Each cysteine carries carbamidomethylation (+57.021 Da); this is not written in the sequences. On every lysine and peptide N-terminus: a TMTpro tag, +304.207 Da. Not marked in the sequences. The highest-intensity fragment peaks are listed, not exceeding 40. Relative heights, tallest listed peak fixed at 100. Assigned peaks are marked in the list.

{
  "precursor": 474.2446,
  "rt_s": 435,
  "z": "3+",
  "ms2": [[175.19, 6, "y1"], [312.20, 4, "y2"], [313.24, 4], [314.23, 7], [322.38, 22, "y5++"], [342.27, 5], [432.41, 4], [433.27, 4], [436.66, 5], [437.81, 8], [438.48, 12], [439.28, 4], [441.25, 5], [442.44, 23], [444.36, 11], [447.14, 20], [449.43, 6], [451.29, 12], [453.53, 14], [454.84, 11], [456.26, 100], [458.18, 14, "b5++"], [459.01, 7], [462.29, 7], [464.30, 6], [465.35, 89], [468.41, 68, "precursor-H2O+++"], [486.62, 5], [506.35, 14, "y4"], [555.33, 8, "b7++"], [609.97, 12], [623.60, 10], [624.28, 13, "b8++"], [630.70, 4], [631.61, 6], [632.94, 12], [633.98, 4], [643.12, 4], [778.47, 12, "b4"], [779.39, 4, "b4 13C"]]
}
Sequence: LCAEHGHHR (prob. 0.98)
Mods: only the fixed ones
Formula: C53[13C]7H94N20[15N]2O16S
Theoretical neutral mass: 1419.7114 Da
Precursor error: +0.4 ppm
Share of listed intensity explained: 28%
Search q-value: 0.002
Protein: Vacuolar protein sorting-associated protein 18 homolog (VPS18, Q9P253)

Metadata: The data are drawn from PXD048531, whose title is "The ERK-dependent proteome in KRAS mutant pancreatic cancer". Sample origin: Homo sapiens. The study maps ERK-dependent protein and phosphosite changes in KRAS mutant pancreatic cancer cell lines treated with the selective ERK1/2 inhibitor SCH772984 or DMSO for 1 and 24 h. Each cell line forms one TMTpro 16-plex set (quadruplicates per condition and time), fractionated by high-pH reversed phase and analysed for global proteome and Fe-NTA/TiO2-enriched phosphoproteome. Sample details: material: cultured cells; health: pancreatic ductal adenocarcinoma (KRAS mutant); extract: total peptides (global proteome); multiplexed conditions: SCH772984 1 uM vs vehicle (DMSO), 1 h and 24 h; fraction: 15. The digestion used trypsin. Fragmentation by CID; spectra measured on Orbitrap Fusion Lumos. Fragments were measured at unit resolution, so match them within 0.5 m/z.